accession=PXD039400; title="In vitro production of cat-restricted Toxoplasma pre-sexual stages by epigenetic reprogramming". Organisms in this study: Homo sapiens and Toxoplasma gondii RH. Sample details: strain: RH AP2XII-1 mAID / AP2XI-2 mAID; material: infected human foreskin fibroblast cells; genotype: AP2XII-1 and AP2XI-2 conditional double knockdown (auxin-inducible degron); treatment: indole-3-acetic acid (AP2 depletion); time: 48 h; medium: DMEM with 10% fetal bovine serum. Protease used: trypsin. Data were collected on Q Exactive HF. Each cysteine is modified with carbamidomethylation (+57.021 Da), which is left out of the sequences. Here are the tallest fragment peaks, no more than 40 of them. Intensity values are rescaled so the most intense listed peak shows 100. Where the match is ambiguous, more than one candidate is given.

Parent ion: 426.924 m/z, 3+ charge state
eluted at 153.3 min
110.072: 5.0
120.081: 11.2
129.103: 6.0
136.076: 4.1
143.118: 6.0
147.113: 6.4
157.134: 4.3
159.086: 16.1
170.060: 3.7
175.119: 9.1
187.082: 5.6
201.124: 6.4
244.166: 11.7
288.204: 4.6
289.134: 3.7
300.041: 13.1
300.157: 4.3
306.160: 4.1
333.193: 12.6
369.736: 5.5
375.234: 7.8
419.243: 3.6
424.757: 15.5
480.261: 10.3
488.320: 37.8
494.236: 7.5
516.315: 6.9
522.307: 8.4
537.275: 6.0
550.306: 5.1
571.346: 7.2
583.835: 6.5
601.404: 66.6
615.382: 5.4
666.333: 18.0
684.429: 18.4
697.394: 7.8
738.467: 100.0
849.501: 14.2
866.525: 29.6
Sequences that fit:
  LADLQHILLSR - 99%
Modified residues: none; Explained intensity: 60%; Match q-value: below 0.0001; Protein: Uncharacterized protein (BN1205_023790, V4ZL32); Protein positions: 1328-1338; Protein's organism: Toxoplasma gondii; Precursor neutral mass: 1277.750 Da; Order not fixed by the main ion series: L1-D3, L9-S10
Peak identities: {"110.072": "immonium H", "157.134": "a2", "175.119": "y1", "201.124": "int. LS", "300.157": "b3", "369.736": "y6^2+", "375.234": "y3", "424.757": "y7-H2O^2+", "488.320": "y4", "494.236": "int. DLQH", "601.404": "y5", "738.467": "y6", "849.501": "y7-NH3", "866.525": "y7"}